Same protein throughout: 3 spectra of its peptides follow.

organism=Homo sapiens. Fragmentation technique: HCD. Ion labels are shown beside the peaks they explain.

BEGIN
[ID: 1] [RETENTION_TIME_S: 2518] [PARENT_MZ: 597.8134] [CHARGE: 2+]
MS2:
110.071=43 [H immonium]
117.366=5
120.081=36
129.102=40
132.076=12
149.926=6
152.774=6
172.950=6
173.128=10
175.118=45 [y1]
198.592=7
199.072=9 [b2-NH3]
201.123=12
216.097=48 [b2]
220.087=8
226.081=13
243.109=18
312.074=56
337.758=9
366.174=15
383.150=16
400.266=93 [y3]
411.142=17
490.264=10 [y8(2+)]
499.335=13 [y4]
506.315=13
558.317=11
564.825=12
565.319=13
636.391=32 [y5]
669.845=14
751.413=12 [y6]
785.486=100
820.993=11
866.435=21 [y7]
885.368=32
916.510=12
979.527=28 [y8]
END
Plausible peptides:
1. SQIDDHVPKR (0.99)

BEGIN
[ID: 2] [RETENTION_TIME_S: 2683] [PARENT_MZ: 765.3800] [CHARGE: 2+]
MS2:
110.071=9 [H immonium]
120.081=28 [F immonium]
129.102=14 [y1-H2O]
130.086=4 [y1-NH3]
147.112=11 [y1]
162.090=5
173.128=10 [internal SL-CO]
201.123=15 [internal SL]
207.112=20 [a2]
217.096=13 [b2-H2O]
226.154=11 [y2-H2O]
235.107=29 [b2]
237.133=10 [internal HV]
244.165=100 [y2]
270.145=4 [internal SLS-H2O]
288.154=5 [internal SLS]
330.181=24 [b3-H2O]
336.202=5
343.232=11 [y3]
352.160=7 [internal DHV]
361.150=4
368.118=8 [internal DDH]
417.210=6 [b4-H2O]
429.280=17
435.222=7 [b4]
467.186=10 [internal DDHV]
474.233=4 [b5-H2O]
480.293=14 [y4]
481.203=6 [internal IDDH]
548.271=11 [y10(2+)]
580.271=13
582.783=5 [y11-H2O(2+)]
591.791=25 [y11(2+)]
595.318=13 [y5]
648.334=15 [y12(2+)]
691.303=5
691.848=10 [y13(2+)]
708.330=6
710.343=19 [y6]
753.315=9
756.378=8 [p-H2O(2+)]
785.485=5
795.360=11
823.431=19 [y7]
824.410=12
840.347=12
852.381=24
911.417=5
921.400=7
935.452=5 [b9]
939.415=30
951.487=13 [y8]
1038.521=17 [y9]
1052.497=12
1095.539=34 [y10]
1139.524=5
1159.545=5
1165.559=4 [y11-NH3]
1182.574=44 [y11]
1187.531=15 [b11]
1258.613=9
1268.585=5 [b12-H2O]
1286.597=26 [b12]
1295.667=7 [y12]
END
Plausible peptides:
1. FSLSGSQIDDHVPK (0.99)

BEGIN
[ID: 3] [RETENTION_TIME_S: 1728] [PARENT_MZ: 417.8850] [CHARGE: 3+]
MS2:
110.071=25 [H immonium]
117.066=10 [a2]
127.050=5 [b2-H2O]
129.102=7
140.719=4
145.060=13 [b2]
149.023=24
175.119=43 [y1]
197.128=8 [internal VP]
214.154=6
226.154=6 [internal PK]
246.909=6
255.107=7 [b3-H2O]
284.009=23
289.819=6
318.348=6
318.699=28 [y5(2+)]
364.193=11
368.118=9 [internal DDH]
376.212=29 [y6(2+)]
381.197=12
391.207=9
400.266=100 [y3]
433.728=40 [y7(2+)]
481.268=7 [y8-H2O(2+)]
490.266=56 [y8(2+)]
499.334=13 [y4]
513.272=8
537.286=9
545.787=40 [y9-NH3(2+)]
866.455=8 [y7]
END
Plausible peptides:
1. GSQIDDHVPKR (0.99)

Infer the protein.
Dihydropyrimidinase-related protein 5 (DPYSL5, Q9BPU6).

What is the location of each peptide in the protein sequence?
FSLSGSQIDDHVPK (533-546), GSQIDDHVPKR (537-547), SQIDDHVPKR (538-547).

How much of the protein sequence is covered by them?
3%, that is 15 of 564 residues.